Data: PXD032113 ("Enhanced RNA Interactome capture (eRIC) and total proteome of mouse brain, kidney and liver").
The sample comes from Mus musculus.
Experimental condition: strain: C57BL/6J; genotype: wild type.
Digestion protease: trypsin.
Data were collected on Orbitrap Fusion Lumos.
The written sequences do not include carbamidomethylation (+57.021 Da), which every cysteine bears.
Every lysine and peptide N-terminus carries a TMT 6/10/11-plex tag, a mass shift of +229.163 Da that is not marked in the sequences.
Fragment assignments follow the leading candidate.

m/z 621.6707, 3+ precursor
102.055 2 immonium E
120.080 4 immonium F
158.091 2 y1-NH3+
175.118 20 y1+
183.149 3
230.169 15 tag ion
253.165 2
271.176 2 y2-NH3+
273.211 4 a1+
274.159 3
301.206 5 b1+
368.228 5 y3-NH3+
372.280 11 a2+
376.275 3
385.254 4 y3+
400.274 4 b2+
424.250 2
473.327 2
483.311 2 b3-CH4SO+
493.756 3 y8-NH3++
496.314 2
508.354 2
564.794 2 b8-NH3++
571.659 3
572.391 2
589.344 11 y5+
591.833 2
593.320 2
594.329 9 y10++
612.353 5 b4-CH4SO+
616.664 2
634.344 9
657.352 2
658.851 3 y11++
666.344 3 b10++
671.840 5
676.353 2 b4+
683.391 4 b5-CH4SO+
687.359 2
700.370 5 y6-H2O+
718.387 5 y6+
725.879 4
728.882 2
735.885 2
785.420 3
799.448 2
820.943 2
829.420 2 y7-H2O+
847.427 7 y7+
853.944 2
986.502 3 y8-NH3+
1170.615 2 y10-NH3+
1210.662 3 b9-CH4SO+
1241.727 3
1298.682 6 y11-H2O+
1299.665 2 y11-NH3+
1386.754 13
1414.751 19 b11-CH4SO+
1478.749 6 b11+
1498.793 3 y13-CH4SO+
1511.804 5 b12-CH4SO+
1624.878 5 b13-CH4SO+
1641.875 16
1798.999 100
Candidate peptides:
1. AVM(ox)EALREEGFPIR [0.99]
Modifications: oxidation on M3
Molecular formula: C79[13C]4H136N21[15N]O24S
Theoretical neutral mass: 1861.9923 Da
Error: -1.1 ppm
Explained intensity: 50%
Bonds covered: 10 of 13
Protein: Leucine-rich PPR motif-containing protein, mitochondrial (Lrpprc, Q6PB66)
Order not shown by the fragments: A5-R7, P12-I13